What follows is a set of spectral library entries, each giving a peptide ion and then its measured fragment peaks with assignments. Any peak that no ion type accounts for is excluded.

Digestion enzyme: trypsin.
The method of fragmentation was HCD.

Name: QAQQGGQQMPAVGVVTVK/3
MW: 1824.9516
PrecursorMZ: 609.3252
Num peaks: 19
101.071 424 a1
104.053 523 Imm-M
129.102 401 y1-H2O
130.086 176 y1-NH3
147.113 157 y1
243.109 130 internal-QGG
311.135 149 b3-NH3
325.187 120 internal-PAVG
328.161 124 b3
347.229 121 y3
424.256 183 internal-PAVGV
435.277 279 y9^2
446.298 138 y4
570.266 174 b6
602.387 225 y6
701.457 182 y7
772.494 137 y8
826.379 154 b8
869.547 999 y9
Confidence in the match: high, 99%

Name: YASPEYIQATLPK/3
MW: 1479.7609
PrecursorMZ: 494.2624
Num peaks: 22
101.071 203 Imm-Q
102.055 73 Imm-E
129.102 632 y1-H2O
130.086 310 y1-NH3
136.076 707 Imm-Y
147.113 559 y1
207.113 999 a2
226.155 89 y2-H2O
235.108 144 b2
244.166 578 y2
283.140 83 internal-QAT-H2O
301.151 72 internal-QAT
314.136 90 internal-SPE
320.196 58 y6-H2O^2
357.251 77 y3
390.167 156 internal-PEY
529.335 145 y5
548.237 117 b5
640.367 80 y6-NH3
657.395 173 y6
693.287 71 b6-H2O
711.301 95 b6
Confidence in the match: high, 99%

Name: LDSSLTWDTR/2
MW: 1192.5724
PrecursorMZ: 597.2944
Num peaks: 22
175.119 180 y1
197.129 60 internal-LT-H2O
201.124 406 a2
203.066 45 internal-DS
215.139 44 internal-LT
229.119 486 b2
259.140 44 y2-NH3
276.167 999 y2
298.140 64 b3-H2O
316.151 77 b3
385.172 125 b4-H2O
391.195 111 y3
403.161 40 internal-TWD
560.247 46 y4-NH3
577.274 287 y4
678.321 841 y5
791.405 379 y6
878.438 310 y7
947.467 95 y8-H2O
965.470 838 y8
1062.490 130 y9-H2O
1080.496 491 y9
Confidence in the match: high, 99%

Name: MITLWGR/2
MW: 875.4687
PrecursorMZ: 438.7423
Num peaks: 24
104.053 261 Imm-M
112.087 15 Imm-R-NH3
159.092 140 Imm-W
175.119 93 y1
187.144 92 internal-IT-CO
197.128 18 internal-IT-H2O
215.114 21 y2-NH3
215.139 58 internal-IT
217.137 825 a2
232.140 53 y2
244.108 14 internal-WG
245.132 87 b2
300.171 18 internal-LW
328.169 31 b3-H2O
346.179 29 b3
401.192 107 y3-NH3
418.220 207 y3
514.275 10 y4-NH3
531.304 174 y4
614.341 23 y5-H2O
615.325 21 y5-NH3
632.351 999 y5
727.425 40 y6-H2O
745.435 182 y6
Confidence in the match: high, 99%

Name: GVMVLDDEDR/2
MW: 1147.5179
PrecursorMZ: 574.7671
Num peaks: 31
102.055 14 Imm-E
104.053 683 Imm-M
112.087 14 Imm-R-NH3
129.102 471 a2
157.097 173 b2
158.093 33 y1-NH3
175.119 250 y1
203.122 389 internal-VM-CO
231.061 13 internal-DD
231.117 133 internal-VM
273.119 39 y2-NH3
288.138 340 b3
290.146 120 y2
344.147 14 internal-LDD
359.211 51 a4
360.105 21 internal-DDE
381.668 14 y6^2
387.207 41 b4
401.179 17 y3-H2O
419.189 200 y3
517.189 21 y4-NH3
534.216 288 y4
565.767 19 p-H2O^2
631.231 17 y5-H2O
632.219 26 y5-NH3
649.243 424 y5
744.314 13 y6-H2O
745.299 20 y6-NH3
762.328 999 y6
861.396 512 y7
992.437 320 y8
Confidence in the match: high, 99%

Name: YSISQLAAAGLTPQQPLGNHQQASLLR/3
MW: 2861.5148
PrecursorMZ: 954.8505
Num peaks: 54
101.071 125 Imm-Q
110.071 88 Imm-H
136.076 188 Imm-Y
173.129 62 internal-SI-CO
175.119 180 y1
201.123 97 internal-SI
216.098 264 internal-SQ
223.108 92 a2
226.119 272 internal-PQ
233.092 71 b2-H2O
242.150 82 internal-QL
251.103 161 b2
272.161 65 internal-GLT
311.171 74 internal-ISQ-H2O
313.187 80 internal-QLA
329.182 186 internal-ISQ
343.197 65 internal-AGLT
346.176 164 b3-H2O
354.177 443 internal-PQQ
384.225 69 internal-QLAA
400.219 77 internal-SQLA
455.226 71 internal-TPQQ
488.319 84 y4
559.356 91 y5
561.267 70 b5-H2O
667.371 231 y12^2
687.415 86 y6
722.397 102 y13-H2O^2
722.890 224 y13-NH3^2
815.475 147 y7
835.444 168 y15-NH3^2
843.955 757 y15^2
844.457 919 y15^2+i
885.971 71 y16-NH3^2
894.480 226 y16^2
894.981 301 y16^2+i
952.532 163 y8
979.534 140 y18^2
980.033 223 y18^2+i
1015.052 89 y19^2
1015.552 191 y19^2+i
1050.570 100 y20^2
1051.071 157 y20^2+i
1066.576 65 y9
1077.583 64 y21-NH3^2
1086.091 92 y21^2
1086.589 229 y21^2+i
1123.597 229 y10
1236.680 67 y11
1316.714 82 y12-NH3
1333.734 999 y12
1461.793 138 y13
1686.906 345 y15
1687.907 394 y15+i
Confidence in the match: high, 99%